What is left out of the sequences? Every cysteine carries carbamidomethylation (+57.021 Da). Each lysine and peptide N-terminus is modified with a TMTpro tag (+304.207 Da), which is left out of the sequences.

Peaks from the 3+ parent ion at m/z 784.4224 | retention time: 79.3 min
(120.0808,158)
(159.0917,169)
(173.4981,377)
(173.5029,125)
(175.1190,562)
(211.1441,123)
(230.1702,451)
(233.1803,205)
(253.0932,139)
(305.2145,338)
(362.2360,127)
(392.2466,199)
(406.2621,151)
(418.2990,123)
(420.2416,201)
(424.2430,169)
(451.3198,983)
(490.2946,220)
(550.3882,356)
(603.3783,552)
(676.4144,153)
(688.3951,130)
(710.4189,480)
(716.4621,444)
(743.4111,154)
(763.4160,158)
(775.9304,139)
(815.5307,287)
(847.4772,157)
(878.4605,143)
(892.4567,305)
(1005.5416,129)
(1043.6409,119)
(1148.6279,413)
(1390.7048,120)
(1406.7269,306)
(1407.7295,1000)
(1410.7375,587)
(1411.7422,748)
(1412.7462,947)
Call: GQLLVLDCWDHCVK
Posterior probability: 99%
Alternatives: none close
Modifications: only the fixed ones; Error: +1.3 ppm; Explained intensity: 35%; Backbone bonds with an ion: 10 of 13; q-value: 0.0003; Observed mass: 2350.245 Da; Order not fixed by the main ion series: L6-D7, C8-D10
What each peak is: 159.0917 -> immonium W | 305.2145 -> cleaved tag | 362.2360 -> b1+ | 424.2430 -> y4++ | 451.3198 -> y1+ | 490.2946 -> b2+ | 550.3882 -> y2+ | 603.3783 -> b3+ | 710.4189 -> y3+ | 716.4621 -> b4+ | 815.5307 -> b5+ | 847.4772 -> y4+ | 1043.6409 -> b7+

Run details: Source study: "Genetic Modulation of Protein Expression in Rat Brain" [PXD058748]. The specimen is from Rattus norvegicus. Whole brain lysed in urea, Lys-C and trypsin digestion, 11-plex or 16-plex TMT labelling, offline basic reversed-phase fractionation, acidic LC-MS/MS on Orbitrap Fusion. Experimental condition: material: whole brain. The sample was digested using trypsin. For these measurements the instrument was Orbitrap Fusion and fragmentation was done by HCD.